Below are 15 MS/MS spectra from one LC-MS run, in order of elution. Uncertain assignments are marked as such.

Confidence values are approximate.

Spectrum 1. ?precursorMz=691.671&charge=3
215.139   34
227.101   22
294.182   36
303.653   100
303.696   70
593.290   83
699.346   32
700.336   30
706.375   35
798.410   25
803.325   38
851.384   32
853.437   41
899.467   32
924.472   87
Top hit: EIKPEMDSDKTVANGYFK as its M+1 isotope, strong, 90%
Theoretical neutral mass: 2070.9932 Da | Matched intensity: 27% | Backbone bonds with an ion: 5 of 17 | Taxon: Streptococcus mutans | Order not shown by the fragments: E1-K3, P4-K10, A13-Y16, F17-K18
Assignments:
- 294.182: y2
- 215.139: a2
- 899.467: y8
- 699.346: y6
- 851.384: y15²⁺
- 798.410: y7

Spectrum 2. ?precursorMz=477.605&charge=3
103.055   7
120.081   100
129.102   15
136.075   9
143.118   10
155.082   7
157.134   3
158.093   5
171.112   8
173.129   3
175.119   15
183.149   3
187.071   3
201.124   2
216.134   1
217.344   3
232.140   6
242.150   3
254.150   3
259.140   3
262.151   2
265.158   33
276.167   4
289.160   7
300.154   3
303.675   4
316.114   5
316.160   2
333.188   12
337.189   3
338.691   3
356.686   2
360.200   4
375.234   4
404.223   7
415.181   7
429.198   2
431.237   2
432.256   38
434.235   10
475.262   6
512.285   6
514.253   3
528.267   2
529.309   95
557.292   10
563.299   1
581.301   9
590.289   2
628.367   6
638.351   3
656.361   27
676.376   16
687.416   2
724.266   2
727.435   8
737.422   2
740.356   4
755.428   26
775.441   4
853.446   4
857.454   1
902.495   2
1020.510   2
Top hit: KLGQ[Deamidated]EVVFPGVTR, strong, 95%
Theoretical neutral mass: 1429.7929 Da | Matched intensity: 77% | Backbone bonds with an ion: 8 of 12 | Taxon: Streptococcus mutans | Order not shown by the fragments: K1-E5
Assignments:
- 120.081: F immonium
- 529.309: y5
- 432.256: y4
- 265.158: y5²⁺
- 656.361: b6
- 755.428: b7
- 676.376: y6
- 175.119: y1
- 143.118: internal LG-CO
- 557.292: b5
- 171.112: internal LG
- 727.435: a7
- 155.082: internal PG
- 415.181: internal GQ[Deamidated]EV
- 628.367: a6
- 512.285: y5-NH3
- 158.093: y1-NH3
- 316.114: internal GQ[Deamidated]E
- 375.234: y3
- 775.441: y7
- 276.167: y2
- 259.140: y2-NH3
- 187.071: internal GQ[Deamidated]
- 254.150: internal PGV
- 638.351: b6-H2O
- 338.691: y6²⁺
- 300.154: internal LGQ[Deamidated]
- 173.129: internal VT-CO
- 902.495: b8
- 201.124: internal VT
- 737.422: b7-H2O
- 429.198: internal LGQ[Deamidated]E

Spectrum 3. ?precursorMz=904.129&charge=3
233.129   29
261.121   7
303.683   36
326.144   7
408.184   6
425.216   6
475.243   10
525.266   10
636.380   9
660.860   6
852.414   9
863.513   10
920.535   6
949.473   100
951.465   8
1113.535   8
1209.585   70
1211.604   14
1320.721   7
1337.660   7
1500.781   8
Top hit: KSGHIINIGSTAGTYPYPGGNVYGASK as its M+1 isotope, strong, 90%
Theoretical neutral mass: 2708.3558 Da | Matched intensity: 77% | Backbone bonds with an ion: 7 of 26 | Taxon: Streptococcus mutans | Order not shown by the fragments: K1-I6, N7-I8, S10-Y15, P16-Y17, G19-V22, Y23-K27
Assignments:
- 949.473: y10
- 1209.585: y12
- 233.129: internal YP-CO
- 525.266: y5
- 475.243: y10²⁺
- 863.513: b8
- 636.380: b6
- 852.414: y9
- 1500.781: b15
- 326.144: internal PGGN
- 261.121: internal YP
- 920.535: b9
- 660.860: b14-NH3²⁺
- 425.216: internal PGGNV

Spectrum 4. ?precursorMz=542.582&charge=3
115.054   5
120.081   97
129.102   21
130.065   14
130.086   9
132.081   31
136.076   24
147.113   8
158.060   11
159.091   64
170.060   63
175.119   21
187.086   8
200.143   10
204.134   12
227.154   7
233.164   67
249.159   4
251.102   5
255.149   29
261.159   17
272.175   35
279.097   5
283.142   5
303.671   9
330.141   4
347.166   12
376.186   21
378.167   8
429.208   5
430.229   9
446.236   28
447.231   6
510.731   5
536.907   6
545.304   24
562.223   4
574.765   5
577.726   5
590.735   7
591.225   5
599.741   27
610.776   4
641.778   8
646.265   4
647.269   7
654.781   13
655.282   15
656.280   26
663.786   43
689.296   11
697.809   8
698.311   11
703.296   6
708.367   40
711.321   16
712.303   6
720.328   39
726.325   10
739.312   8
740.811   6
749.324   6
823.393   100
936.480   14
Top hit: WIC[Carbamidomethyl]EQAGVTLPEGK, carrying a calcium ion in place of two protons (+37.947 Da) at an undetermined site, weak, 40%
Assignments:
- 159.091: W immonium
- 663.786: y12²⁺
- 720.328: y13²⁺
- 272.175: a2
- 129.102: y1-H2O
- 711.321: y13-H2O²⁺
- 655.282: y12-NH3²⁺
- 654.781: y12-H2O²⁺
- 204.134: y2
- 130.086: y1-NH3
- 147.113: y1
- 536.907: p-NH3³⁺
- 574.765: y11-H2O²⁺
- 510.731: y10-NH3²⁺

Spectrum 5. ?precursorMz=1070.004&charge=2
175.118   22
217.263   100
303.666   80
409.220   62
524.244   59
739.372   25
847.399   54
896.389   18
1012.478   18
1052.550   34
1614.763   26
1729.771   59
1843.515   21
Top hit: DLTDTDREAILAANDDYAR as its M+1 isotope, strong, 90%
Theoretical neutral mass: 2136.9924 Da | Matched intensity: 53% | Backbone bonds with an ion: 5 of 18 | Taxon: Streptococcus mutans | Order not shown by the fragments: D1-D4, T5-D6, R7-D15, Y17-A18
Assignments:
- 409.220: y3
- 524.244: y4
- 1729.771: b16
- 847.399: y15²⁺
- 1614.763: b15
- 739.372: y13²⁺
- 175.118: y1

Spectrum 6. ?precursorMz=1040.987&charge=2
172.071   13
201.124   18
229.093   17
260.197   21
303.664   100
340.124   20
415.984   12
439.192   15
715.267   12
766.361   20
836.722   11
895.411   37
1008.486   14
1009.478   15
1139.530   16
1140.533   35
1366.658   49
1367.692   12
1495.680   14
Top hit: EVGNGQEGGLMIENYNDIK as its M+1 isotope, strong, 85%
Theoretical neutral mass: 2078.9579 Da | Matched intensity: 59% | Backbone bonds with an ion: 7 of 18 | Taxon: Streptococcus mutans | Order not shown by the fragments: E1-Q6, G8-L10, N14-D17, I18-K19
Assignments:
- 1366.658: y12
- 895.411: y7
- 1140.533: y9 M+1
- 260.197: y2
- 766.361: y6
- 201.124: a2
- 229.093: internal GNG
- 1139.530: y9
- 439.192: b5-H2O
- 1008.486: y8
- 1495.680: y13
- 172.071: internal GN

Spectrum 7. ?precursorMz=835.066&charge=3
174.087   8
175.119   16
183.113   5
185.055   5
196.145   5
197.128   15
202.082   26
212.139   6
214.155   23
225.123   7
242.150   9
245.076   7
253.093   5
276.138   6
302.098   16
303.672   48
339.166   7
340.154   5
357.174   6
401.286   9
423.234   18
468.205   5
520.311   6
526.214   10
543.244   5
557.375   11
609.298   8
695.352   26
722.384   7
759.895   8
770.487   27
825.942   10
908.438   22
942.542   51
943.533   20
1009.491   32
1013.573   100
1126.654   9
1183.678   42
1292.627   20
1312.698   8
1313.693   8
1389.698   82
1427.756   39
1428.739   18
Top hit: NSSSFSDLM[Oxidation]KPPSVTGELADFTR as its M+1 isotope, strong, 90%
Theoretical neutral mass: 2501.1744 Da | Matched intensity: 30% | Backbone bonds with an ion: 8 of 22 | Taxon: Streptococcus mutans | Order not shown by the fragments: N1-S2, S3-K10, P11-V14, G16-E17, A19-D20, F21-T22
Assignments:
- 1389.698: y13
- 1009.491: y9
- 202.082: b2
- 695.352: y13²⁺
- 908.438: y8
- 423.234: y3
- 175.119: y1
- 609.298: y5
- 174.087: a2
- 722.384: y6
- 185.055: b2-NH3

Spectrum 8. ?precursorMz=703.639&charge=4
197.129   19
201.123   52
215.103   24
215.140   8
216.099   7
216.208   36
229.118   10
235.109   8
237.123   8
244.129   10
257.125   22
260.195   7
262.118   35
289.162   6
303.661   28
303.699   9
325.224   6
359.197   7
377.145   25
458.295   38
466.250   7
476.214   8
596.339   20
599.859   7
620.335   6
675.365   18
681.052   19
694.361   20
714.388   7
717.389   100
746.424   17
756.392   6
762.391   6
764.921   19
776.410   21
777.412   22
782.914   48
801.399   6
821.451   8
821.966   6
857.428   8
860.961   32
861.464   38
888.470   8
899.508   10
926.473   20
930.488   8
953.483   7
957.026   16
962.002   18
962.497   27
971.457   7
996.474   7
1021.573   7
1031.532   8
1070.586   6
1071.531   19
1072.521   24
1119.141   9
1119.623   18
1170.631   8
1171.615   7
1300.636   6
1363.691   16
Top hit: VDFNVPVKDGVITNDN[Deamidated]RITAALPTIK, moderate, 80%; VDFNVPVKDGVITN[Deamidated]DNRITAALPTIK, very weak, 10%
These differ only in where the modification sits.
Taxon: Streptococcus mutans
Assignments for the first candidate:
- 458.295: y4
- 377.145: internal DFN
- 215.103: b2
- 596.339: internal PVKDGV
- 1071.531: b10
- 764.921: y14²⁺
- 681.052: y19³⁺
- 746.424: y21³⁺
- 957.026: y18²⁺
- 244.129: internal TAA
- 899.508: b8
- 1119.141: y21²⁺
- 476.214: b4
- 1170.631: b11
- 821.451: y15²⁺
- 260.195: y2
- 599.859: y11²⁺
- 714.388: y13²⁺
- 1070.586: y20²⁺
- 756.392: y14-NH3²⁺
- 325.224: internal PVK

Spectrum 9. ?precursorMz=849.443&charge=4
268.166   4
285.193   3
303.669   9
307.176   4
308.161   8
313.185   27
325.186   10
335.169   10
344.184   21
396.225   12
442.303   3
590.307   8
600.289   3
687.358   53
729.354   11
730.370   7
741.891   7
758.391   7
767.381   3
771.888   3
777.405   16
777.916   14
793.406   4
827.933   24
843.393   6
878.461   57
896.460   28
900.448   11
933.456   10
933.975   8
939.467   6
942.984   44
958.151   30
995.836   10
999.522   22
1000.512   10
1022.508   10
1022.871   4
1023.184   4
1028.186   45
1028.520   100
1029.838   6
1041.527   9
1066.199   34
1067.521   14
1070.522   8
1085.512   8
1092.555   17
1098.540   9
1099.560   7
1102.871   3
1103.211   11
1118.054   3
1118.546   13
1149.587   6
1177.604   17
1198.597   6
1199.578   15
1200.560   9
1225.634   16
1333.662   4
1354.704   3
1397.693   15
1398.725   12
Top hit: VVNPLGQPVDGLGEIETTATRPVEAAAPGVMQR plus a sodium ion in place of a proton (+21.982 Da), site not determined, strong, 90%
Taxon: Streptococcus mutans
Assignments:
- 1028.520: y30³⁺ M+1
- 878.461: y17²⁺
- 687.358: y6
- 1028.186: y30³⁺
- 942.984: y18²⁺
- 1066.199: y31³⁺
- 958.151: y28³⁺
- 896.460: y26³⁺
- 313.185: b3
- 827.933: y16²⁺
- 999.522: y19²⁺
- 344.184: y6²⁺
- 1092.555: y21²⁺
- 1177.604: y23²⁺
- 777.405: y15²⁺
- 1225.634: y12
- 1397.693: b14
- 396.225: internal PLGQ
- 995.836: y29³⁺
- 325.186: internal NPL
- 1041.527: b10
- 1098.540: b11
- 590.307: y5
- 933.975: y18-H2O²⁺
- 758.391: y7
- 741.891: y14²⁺
- 268.166: internal PLG
- 1354.704: b27²⁺
- 285.193: a3

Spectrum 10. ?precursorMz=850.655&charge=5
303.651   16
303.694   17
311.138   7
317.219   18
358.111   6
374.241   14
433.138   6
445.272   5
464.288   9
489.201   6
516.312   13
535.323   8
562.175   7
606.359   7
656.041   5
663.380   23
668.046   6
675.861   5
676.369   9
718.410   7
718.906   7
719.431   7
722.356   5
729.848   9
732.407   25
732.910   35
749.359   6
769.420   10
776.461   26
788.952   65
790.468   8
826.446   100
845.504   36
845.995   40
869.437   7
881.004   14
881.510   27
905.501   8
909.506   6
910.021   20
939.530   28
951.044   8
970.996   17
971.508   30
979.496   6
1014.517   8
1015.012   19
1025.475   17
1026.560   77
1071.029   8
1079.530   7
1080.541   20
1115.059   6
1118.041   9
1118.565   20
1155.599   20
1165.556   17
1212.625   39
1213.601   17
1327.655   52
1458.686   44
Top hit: LIEHLLAHHTQGLLLAGTTAESPTLTHDEELELFAAVQK as its M+2 isotope, strong, 90%
Theoretical neutral mass: 4246.2274 Da | Matched intensity: 39% | Backbone bonds with an ion: 17 of 38 | Taxon: Streptococcus mutans | Order not shown by the fragments: L1-L5, H8-G12, T18-E21, P23-L31, V37-K39
Assignments:
- 788.952: b14²⁺
- 1327.655: y25-NH3²⁺
- 845.504: b15²⁺
- 732.910: b13²⁺ M+1
- 881.510: b16²⁺ M+1
- 776.461: y7
- 732.407: b13²⁺
- 663.380: y6
- 1015.012: y18²⁺ M+1
- 970.996: y17²⁺
- 881.004: b16²⁺
- 374.241: y3
- 516.312: y5
- 676.369: b12²⁺ M+1
- 790.468: b7
- 951.044: b18-H2O²⁺
- 1014.517: y18²⁺
- 905.501: y8
- 719.431: b6
- 606.359: b5
- 909.506: b17²⁺
- 675.861: b12²⁺
- 445.272: y4

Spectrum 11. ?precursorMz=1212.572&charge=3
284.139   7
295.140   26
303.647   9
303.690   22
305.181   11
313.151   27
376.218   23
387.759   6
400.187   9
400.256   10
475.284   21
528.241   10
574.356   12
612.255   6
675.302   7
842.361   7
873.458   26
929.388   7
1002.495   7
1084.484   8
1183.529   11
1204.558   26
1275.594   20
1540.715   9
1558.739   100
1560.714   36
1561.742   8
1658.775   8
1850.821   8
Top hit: INPSQSQFFSVMTMQNHVPWASDEPSDVVATGK as its M+1 isotope, moderate, 80%; IN[Deamidated]PSQSQFFSVMTMQNHVPWASDEPSDVVATGK, very weak, 5%
The extra dalton could be deamidation or an isotope peak.
Assignments for the first candidate:
- 1558.739: y15
- 313.151: internal PSQ
- 295.140: internal FF
- 873.458: y9
- 1204.558: y12
- 376.218: y4
- 475.284: y5
- 1275.594: y13
- 574.356: y6
- 305.181: y3
- 528.241: internal PSQSQ
- 1540.715: y15-H2O
- 1084.484: y20²⁺
- 675.302: internal PSQSQF
- 1002.495: y10
- 284.139: internal PW

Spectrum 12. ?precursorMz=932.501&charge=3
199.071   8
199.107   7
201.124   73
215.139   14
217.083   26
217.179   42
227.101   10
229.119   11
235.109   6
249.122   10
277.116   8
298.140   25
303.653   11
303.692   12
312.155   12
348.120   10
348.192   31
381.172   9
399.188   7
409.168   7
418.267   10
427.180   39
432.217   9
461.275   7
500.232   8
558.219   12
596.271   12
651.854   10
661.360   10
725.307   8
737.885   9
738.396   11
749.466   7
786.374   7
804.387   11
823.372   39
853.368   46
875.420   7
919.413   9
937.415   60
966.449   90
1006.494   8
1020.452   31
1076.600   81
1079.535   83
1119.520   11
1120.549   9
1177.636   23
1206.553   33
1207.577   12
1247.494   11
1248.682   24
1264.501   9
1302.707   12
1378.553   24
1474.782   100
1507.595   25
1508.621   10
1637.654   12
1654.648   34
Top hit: DTLHEEQLIKIPEATPTELFASLAK as its M+1 isotope, very strong, 99%
Theoretical neutral mass: 2793.4800 Da | Matched intensity: 57% | Backbone bonds with an ion: 12 of 24 | Taxon: Streptococcus mutans | Order not shown by the fragments: D1-T2, L3-E5, K10-I11, P12-E13, P16-E18, L19-A21, S22-K25
Assignments:
- 1474.782: y14
- 966.449: b8
- 1079.535: b9
- 1076.600: y10
- 201.124: y2-NH3
- 853.368: b7
- 427.180: b7²⁺
- 217.083: b2
- 298.140: internal PEA
- 1248.682: y12
- 1177.636: y11
- 215.139: internal TL
- 312.155: b3-H2O
- 1302.707: b11-H2O
- 596.271: b5
- 651.854: b11-H2O²⁺
- 227.101: internal PE
- 418.267: y4
- 737.885: y14²⁺
- 199.071: b2-H2O
- 500.232: internal EEQL
- 725.307: b6
- 749.466: y7
- 199.107: internal TP
- 399.188: internal PEAT

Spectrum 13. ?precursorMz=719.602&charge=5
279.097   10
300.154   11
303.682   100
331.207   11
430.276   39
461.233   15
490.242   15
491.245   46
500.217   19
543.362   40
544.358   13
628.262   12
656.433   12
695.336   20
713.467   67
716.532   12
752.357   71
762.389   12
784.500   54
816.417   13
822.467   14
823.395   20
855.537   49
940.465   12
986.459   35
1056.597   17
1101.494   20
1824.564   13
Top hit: QASMVLGAQAVKDGKADAVLSAGNTGALLAAGLLVVGR as its M+1 isotope, weak, 50%; QASMVLGAQAVKDGKADAVLSAGN[Deamidated]TGALLAAGLLVVGR, very weak, 5%
The extra dalton could be deamidation or an isotope peak.
Assignments for the first candidate:
- 713.467: y7
- 784.500: y8
- 855.537: y9
- 543.362: y5
- 430.276: y4
- 500.217: b5-NH3
- 940.465: b10-NH3
- 656.433: y6
- 331.207: y3

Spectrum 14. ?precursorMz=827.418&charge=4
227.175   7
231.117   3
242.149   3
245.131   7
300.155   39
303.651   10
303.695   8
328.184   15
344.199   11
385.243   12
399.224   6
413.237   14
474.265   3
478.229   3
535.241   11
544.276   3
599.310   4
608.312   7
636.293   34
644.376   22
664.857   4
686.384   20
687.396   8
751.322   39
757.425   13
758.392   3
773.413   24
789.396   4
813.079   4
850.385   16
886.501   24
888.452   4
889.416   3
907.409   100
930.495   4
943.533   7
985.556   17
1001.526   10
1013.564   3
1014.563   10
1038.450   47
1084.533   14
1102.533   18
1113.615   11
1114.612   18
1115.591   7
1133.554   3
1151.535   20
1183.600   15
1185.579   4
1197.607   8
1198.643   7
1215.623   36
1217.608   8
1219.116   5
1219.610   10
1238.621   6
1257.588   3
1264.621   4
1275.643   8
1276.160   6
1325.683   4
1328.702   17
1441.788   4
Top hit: TEENKNLDQLAQEYDASQIQVLEGLEAVR as its M+3 isotope, moderate, 75%
Assignments:
- 886.501: y8
- 773.413: y7
- 644.376: y6
- 1151.535: b20-NH3²⁺
- 1114.612: y10 M+1
- 985.556: y9
- 1113.615: y10
- 1238.621: b11-H2O
- 1185.579: b10
- 1441.788: y13
- 1257.588: b22-NH3²⁺
- 474.265: y4

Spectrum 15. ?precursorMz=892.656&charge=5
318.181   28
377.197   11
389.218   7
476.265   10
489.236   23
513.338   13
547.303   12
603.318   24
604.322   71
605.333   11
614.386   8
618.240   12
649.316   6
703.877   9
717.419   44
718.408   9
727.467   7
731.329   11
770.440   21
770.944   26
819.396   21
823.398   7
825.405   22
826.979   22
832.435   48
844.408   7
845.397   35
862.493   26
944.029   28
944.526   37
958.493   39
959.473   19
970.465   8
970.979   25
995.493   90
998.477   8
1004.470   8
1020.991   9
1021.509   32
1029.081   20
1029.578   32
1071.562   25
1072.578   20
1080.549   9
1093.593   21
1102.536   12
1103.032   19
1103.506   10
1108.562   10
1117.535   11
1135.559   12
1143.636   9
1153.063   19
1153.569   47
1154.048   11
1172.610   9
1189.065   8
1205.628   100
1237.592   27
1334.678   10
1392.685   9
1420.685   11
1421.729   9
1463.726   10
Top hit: KVPEDFEIITSNDSTIALYTRPNMTSISQPIYDLGAVAMR as its M+2 isotope, moderate, 80%; KVPEDFEIITSN[Deamidated]DSTIALYTRPNMTSISQPIYDLGAVAMR as its M+1 isotope, very weak, 5%
The extra dalton could be deamidation or an isotope peak.
Taxon: Streptococcus mutans
Assignments for the first candidate:
- 1205.628: y11
- 995.493: y9
- 604.322: y6
- 832.435: y8
- 717.419: y7
- 958.493: b8
- 845.397: b7
- 1071.562: b9
- 603.318: y11²⁺
- 489.236: internal PIYD
- 618.240: internal PEDFE
- 547.303: y5
- 377.197: y3
- 1108.562: y10
- 1334.678: y24²⁺
- 476.265: y4
- 1172.610: b10

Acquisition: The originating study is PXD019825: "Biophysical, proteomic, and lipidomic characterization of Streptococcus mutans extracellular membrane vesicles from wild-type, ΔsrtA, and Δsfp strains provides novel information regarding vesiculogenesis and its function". The material is from Streptococcus mutans serotype C. Recorded for this sample: material: cytoplasmic membrane; medium: Terleckyj defined medium; genotype: wild type. Digestion enzyme: trypsin. The instrument used was Q Exactive HF.